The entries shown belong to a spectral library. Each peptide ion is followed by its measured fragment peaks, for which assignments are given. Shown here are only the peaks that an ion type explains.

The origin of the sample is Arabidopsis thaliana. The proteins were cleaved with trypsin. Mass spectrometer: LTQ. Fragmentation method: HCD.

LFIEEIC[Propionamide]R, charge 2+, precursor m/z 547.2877
120.081 100 imm(F)
158.092 9 y1-NH3
175.118 47 y1
215.137 20 int. IE-CO
233.164 85 a2
243.132 18 int. IE
261.159 46 b2
332.139 7 y2-NH3
349.163 7 y2
372.177 9 int. IEE
462.249 15 y3
591.290 36 y4
702.316 8 y5-H2O
720.333 69 y5
833.416 84 y6
980.485 16 y7
Est. probability: 0.90